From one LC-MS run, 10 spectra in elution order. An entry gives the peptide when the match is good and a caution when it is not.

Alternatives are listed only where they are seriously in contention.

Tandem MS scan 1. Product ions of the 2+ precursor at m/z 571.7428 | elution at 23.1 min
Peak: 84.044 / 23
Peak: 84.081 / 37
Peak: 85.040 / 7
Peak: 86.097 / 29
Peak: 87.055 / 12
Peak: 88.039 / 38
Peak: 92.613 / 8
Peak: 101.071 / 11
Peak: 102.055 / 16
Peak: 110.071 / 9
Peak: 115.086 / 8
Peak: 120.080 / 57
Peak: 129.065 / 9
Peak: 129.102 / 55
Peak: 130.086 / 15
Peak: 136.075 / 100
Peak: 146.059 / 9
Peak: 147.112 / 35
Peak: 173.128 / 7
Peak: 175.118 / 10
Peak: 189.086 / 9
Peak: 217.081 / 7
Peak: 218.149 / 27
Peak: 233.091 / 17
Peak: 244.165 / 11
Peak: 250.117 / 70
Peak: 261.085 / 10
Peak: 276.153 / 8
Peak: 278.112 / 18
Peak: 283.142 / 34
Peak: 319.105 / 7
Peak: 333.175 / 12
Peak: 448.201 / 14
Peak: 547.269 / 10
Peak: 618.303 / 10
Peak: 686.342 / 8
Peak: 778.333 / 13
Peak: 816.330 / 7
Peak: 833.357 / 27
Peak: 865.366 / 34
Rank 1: NYSC(cam)AVDDAK, probability 0.99
Calculated mass: 1141.4710 Da
Explained intensity: 61%
Fragment annotation:
147.112 y1
218.149 y2
333.175 y3
448.201 y4
547.269 y5
618.303 y6
778.333 y7
865.366 y8
278.112 b2
129.102 y1-18
130.086 y1-17
261.085 b2-17
87.055 a1
250.117 a2
319.105 SC(cam)A internal
84.081 Imm-K-17
88.039 Imm-D
136.075 Imm-Y

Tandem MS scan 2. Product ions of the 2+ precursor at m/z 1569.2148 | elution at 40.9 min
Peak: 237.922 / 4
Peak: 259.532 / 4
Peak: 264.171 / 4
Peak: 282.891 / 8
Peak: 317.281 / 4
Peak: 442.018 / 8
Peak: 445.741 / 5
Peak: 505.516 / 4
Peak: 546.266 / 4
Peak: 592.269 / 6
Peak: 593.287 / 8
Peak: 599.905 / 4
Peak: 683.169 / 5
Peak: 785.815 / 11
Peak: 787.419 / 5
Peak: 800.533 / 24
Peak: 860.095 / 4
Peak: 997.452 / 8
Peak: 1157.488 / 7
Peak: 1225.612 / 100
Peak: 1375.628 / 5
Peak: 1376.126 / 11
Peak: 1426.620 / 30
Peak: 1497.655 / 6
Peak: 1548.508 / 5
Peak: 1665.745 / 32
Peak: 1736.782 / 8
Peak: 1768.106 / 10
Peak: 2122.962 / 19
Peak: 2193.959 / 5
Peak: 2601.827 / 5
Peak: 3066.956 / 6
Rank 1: TASQPSPTSSAPSTTAPAAPTASSSSSETSTER, probability 0.90
Calculated mass: 3136.4280 Da
Explained intensity: 36%
Fragment annotation:
593.287 y5
1157.488 y11
1426.620 y14
1497.655 y15
1665.745 y17
1736.782 y18
2122.962 y22
1375.628 y29^2
997.452 b11-18
1376.126 y29^2 iso1

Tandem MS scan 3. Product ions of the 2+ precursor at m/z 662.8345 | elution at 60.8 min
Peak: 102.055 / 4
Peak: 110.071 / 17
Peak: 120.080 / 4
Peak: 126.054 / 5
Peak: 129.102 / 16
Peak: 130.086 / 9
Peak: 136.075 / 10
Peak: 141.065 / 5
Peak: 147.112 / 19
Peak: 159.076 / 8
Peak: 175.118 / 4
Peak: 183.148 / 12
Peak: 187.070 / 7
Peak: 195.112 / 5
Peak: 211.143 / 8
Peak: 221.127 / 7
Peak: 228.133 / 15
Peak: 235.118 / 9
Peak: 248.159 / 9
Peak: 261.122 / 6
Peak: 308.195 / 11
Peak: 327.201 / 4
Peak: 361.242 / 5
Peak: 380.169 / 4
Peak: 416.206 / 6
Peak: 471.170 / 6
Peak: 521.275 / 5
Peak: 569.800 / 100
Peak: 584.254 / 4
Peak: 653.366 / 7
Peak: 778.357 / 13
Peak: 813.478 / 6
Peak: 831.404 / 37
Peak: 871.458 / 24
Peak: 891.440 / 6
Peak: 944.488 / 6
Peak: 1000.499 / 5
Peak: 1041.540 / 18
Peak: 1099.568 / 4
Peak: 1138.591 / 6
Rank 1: GEPPLPEEDITK, probability 0.99
Calculated mass: 1323.6558 Da
Explained intensity: 66%
Fragment annotation:
147.112 y1
248.159 y2
361.242 y3
831.404 y7
416.206 y7^2
944.488 y8
1041.540 y9
521.275 y9^2
1138.591 y10
569.800 y10^2
187.070 b2
129.102 y1-18
130.086 y1-17
159.076 a2
183.148 PL-28 internal
195.112 PP internal
211.143 PL internal
308.195 PPL internal
471.170 PEED internal
584.254 PEEDI internal
102.055 Imm-E

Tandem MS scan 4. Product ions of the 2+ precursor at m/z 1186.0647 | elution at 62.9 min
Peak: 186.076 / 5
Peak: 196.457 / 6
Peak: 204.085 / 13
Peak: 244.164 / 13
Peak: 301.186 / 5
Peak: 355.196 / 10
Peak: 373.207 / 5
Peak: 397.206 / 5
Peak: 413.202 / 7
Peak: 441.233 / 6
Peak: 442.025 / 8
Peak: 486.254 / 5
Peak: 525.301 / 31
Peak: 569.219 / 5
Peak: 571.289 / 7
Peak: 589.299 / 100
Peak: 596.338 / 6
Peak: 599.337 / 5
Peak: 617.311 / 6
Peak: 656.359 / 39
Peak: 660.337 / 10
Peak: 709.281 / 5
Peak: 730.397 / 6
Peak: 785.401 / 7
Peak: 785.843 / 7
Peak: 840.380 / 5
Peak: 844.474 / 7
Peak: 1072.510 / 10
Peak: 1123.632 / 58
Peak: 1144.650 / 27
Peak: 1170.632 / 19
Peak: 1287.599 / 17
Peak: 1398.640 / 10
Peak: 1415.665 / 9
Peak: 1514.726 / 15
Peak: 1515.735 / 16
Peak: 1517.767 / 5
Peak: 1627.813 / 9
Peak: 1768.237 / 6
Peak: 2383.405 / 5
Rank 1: SASNGPTEIVQTNGETEPSVEPK, probability 0.90
Calculated mass: 2370.1187 Da
Explained intensity: 32%
Fragment annotation:
244.164 y2
373.207 y3
656.359 y6
785.401 y7
1072.510 y10
1287.599 y12
1415.665 y13
1514.726 y14
1627.813 y15
355.196 y3-18
1398.640 y13-17
413.202 EPSV internal
441.233 PTEI internal
1515.735 y14 iso1

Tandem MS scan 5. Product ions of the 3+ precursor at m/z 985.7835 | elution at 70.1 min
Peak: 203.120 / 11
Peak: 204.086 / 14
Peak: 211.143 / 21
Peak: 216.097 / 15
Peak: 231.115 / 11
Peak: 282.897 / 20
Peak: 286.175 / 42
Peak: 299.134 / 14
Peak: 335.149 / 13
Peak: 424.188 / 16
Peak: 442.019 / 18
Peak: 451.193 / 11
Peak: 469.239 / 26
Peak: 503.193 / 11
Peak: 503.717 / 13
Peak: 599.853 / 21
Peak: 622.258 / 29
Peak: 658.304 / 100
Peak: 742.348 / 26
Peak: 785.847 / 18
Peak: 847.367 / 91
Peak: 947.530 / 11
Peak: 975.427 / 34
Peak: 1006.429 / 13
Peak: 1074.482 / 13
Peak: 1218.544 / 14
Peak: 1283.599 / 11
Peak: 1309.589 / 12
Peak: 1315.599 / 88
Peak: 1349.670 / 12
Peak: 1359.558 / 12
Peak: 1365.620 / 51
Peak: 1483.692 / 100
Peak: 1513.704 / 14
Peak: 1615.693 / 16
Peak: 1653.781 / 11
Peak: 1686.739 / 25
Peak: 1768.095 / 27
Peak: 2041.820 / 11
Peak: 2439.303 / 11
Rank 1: MENGAVNNADSQAGLPAPGSVQPQSAEC(cam)R, probability 0.90
Calculated mass: 2954.3247 Da
Explained intensity: 60%
Fragment annotation:
335.149 y2
622.258 y5
847.367 y7
424.188 y7^2
975.427 y8
1074.482 y9
1218.544 y11
1315.599 y12
658.304 y12^2
1483.692 y14
742.348 y14^2
1653.781 y16
503.193 b5
1359.558 b14
211.143 LP internal
216.097 SQ internal
469.239 PGSVQ internal

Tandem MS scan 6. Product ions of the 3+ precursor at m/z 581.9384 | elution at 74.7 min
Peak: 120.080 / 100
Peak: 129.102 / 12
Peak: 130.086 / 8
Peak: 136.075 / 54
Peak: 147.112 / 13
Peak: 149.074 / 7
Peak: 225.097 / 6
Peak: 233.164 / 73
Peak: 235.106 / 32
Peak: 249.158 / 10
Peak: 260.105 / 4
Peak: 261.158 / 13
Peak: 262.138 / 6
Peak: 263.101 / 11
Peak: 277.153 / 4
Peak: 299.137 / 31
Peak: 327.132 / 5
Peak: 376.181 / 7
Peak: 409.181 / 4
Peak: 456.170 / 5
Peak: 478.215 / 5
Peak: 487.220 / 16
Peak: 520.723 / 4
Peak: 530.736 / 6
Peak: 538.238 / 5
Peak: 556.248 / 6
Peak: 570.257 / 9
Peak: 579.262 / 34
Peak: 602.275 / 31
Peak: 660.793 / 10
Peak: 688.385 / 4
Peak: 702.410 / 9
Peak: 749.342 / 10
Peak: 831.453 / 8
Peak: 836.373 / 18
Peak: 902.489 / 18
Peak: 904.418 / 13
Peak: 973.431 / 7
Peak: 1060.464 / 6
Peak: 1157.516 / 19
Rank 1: FIYYPSHSFPENDK, probability 0.99
Calculated mass: 1742.7940 Da
Explained intensity: 87%
Fragment annotation:
147.112 y1
262.138 y2
376.181 y3
602.275 y5
749.342 y6
836.373 y7
973.431 y8
487.220 y8^2
1060.464 y9
530.736 y9^2
1157.516 y10
579.262 y10^2
660.793 y11^2
261.158 b2
129.102 y1-18
130.086 y1-17
478.215 y8-18^2
570.257 y10-18^2
233.164 a2
225.097 SH internal
235.106 SF internal
249.158 IY-28 internal
277.153 IY internal
299.137 YY-28 internal
327.132 YY internal
409.181 PSHS internal
456.170 PEND internal
556.248 PSHSF internal
120.080 Imm-F
136.075 Imm-Y

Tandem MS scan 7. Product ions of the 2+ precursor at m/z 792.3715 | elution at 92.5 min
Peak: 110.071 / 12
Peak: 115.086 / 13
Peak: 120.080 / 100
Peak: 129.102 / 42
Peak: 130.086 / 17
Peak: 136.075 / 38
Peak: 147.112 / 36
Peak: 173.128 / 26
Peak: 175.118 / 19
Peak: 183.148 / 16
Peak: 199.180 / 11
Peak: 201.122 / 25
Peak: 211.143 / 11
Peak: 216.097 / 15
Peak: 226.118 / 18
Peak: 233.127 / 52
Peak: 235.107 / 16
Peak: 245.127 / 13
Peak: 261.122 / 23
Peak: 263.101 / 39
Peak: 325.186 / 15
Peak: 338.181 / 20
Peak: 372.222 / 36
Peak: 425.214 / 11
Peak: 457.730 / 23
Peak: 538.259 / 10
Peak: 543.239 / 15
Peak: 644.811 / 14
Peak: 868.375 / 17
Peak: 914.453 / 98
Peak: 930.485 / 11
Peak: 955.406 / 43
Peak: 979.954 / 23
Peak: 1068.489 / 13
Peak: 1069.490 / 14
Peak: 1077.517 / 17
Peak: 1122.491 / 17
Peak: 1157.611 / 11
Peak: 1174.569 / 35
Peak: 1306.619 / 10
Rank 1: FDFPYPSTEQPQK, probability 0.99
Calculated mass: 1582.7304 Da
Explained intensity: 66%
Fragment annotation:
147.112 y1
372.222 y3
914.453 y8
457.730 y8^2
1077.517 y9
1174.569 y10
263.101 b2
955.406 b8
129.102 y1-18
130.086 y1-17
235.107 a2
226.118 QP internal
233.127 PY-28 internal
245.127 FP internal
261.122 PY internal
543.239 PSTEQ internal
120.080 Imm-F
136.075 Imm-Y

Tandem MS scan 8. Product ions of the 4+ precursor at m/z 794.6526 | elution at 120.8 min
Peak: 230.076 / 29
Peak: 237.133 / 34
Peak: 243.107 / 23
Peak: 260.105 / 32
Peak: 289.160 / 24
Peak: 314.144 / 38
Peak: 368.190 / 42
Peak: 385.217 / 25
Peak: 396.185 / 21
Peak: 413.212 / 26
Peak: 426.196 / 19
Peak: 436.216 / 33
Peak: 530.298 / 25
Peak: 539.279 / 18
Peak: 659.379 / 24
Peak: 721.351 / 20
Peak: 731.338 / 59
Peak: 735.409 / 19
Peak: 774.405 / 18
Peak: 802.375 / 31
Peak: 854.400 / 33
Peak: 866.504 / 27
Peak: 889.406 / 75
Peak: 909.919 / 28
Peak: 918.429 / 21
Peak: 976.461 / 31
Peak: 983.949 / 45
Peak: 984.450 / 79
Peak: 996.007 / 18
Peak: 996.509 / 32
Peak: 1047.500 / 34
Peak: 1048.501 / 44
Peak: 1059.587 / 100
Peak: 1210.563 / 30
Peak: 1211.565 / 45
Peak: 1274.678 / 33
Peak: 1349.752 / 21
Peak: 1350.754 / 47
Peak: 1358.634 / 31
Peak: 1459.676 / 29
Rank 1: WATAAGATLLDEHGNLLPPTASVSAGDNQAAR, probability 0.60
Fragment annotation:
731.338 y7
802.375 y8
889.406 y9
721.351 y15^2
Likely also present: AGANVMQTFTFYASDDKLENR/3 at m/z 793.37, with y2 289.160, b4 314.144, b5 413.212, y5 659.379, y9 1047.500, y10 1210.563

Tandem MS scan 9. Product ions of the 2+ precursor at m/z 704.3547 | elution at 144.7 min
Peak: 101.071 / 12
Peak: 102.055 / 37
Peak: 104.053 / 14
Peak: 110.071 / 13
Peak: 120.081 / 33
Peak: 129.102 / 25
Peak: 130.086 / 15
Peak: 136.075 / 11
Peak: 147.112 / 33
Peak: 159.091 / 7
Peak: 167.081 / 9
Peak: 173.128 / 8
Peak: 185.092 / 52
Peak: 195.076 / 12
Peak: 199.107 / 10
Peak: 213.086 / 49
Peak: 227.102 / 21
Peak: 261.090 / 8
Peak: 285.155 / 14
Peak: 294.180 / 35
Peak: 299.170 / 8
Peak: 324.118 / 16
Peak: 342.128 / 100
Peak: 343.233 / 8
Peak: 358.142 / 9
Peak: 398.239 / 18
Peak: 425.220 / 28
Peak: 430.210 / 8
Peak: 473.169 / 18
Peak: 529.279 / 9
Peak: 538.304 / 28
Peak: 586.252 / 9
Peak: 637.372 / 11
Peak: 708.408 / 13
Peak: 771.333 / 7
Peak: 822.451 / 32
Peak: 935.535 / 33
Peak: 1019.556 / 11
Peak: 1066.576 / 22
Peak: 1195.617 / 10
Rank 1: DPEMLNAVLMFK, probability 0.99
Calculated mass: 1406.6938 Da
Explained intensity: 89%
Fragment annotation:
147.112 y1
294.180 y2
425.220 y3
538.304 y4
637.372 y5
708.408 y6
822.451 y7
935.535 y8
1066.576 y9
1195.617 y10
213.086 b2
342.128 b3
473.169 b4
586.252 b5
771.333 b7
129.102 y1-18
130.086 y1-17
195.076 b2-18
324.118 b3-18
185.092 a2
199.107 PE-28 internal
227.102 PE internal
261.090 EM internal
285.155 NAV internal
299.170 LNA internal
358.142 PEM internal
398.239 LNAV internal
430.210 MLNA internal
102.055 Imm-E
104.053 Imm-M
120.081 Imm-F

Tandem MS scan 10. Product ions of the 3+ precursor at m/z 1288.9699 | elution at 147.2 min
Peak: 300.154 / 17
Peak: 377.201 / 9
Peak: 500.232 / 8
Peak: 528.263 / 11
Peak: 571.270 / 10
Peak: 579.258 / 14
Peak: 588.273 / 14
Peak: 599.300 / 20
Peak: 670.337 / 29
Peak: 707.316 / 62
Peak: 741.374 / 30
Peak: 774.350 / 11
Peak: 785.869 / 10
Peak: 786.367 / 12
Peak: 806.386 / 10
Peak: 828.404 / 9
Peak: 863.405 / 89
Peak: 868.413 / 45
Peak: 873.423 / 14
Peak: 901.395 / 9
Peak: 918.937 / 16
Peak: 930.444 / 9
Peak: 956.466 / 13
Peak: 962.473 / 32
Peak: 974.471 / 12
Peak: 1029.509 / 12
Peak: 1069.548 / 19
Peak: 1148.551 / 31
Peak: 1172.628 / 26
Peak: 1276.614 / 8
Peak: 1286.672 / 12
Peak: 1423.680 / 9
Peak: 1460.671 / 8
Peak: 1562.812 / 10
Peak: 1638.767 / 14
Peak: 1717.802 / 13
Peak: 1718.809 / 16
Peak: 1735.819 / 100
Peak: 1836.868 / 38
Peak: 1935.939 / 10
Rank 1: AVELDAAASQLNSNDAFVLVTPGGTFQWVGVGASDTEK, probability 0.99
Calculated mass: 3863.8854 Da
Explained intensity: 81%
Fragment annotation:
377.201 y3
579.258 y5
707.316 y7
806.386 y8
863.405 y9
962.473 y10
1148.551 y11
1276.614 y12
1423.680 y13
1638.767 y16
1735.819 y17
868.413 y17^2
1836.868 y18
918.937 y18^2
1935.939 y19
300.154 b3
528.263 b5
599.300 b6
670.337 b7
741.374 b8
828.404 b9
956.466 b10
1069.548 b11
1717.802 b17
588.273 PGGTFQ internal
1718.809 b17 iso1

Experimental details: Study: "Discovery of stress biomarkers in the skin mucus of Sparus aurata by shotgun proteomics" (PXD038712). Organism(s): Sparus aurata. Recorded for this sample: material: skin mucus; treatment: hypoxia. Peptides were generated by digestion with trypsin. Run on Q Exactive.